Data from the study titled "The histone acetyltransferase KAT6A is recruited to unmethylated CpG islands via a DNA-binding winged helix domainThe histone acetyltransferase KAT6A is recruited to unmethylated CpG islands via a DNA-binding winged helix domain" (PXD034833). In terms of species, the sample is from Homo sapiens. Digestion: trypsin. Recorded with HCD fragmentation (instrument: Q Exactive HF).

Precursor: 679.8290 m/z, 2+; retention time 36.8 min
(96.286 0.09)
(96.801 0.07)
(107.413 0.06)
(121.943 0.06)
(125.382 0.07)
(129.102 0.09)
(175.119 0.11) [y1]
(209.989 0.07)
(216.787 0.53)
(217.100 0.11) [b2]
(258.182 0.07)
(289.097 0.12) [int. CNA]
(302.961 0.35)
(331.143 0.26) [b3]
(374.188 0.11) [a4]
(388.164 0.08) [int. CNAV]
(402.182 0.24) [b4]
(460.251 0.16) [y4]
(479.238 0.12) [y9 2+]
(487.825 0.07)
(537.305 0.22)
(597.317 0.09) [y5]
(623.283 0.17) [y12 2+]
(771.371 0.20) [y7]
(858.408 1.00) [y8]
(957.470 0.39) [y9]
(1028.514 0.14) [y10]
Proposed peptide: ICNAVSSSHGLDR
Posterior probability: 99%
Error: +1.9 ppm
Backbone bonds with an ion: 9 of 12
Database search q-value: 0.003
Organism: Homo sapiens
Neutral mass: 1357.643 Da
Residues the ladder does not order: G10-D12